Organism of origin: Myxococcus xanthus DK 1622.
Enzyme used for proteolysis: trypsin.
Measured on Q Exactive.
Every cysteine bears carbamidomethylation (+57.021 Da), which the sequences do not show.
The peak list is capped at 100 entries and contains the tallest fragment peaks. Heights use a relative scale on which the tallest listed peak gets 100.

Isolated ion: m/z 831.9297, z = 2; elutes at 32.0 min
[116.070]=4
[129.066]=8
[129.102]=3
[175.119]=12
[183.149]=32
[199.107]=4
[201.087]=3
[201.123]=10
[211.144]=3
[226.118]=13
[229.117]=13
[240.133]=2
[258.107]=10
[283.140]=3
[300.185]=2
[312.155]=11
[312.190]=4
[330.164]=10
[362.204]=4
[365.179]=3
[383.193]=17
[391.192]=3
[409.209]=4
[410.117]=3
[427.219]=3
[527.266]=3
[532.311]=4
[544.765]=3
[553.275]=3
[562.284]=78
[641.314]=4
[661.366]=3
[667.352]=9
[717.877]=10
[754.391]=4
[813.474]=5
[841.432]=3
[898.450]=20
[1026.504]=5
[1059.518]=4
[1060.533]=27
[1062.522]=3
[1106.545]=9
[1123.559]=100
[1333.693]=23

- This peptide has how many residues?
  The peptide is 15 residues long.

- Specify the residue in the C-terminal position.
  Arginine, written R.

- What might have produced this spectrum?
  1) EVTPIPQGSINTNHR - 99%

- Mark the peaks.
  175.119 [y1], 183.149 [int(PI-28)], 199.107 [int(TP)], 201.123 [a2], 211.144 [int(PI)], 226.118 [int(PQ)], 229.117 [b2], 283.140 [int(PQG)], 312.155 [b3-18], 312.190 [int(TPI)], 330.164 [b3], 409.209 [b4-18], 427.219 [b4], 527.266 [y4], 553.275 [y10-18^2], 562.284 [y10^2], 641.314 [y5], 667.352 [y12^2], 717.877 [y13^2], 754.391 [y6], 841.432 [y7], 898.450 [y8], 1026.504 [y9], 1106.545 [y10-17], 1123.559 [y10], 1333.693 [y12]

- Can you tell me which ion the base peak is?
  Peak m/z 1123.559 -> y10: the last 10 residues (PQGSINTNHR), charge 1+.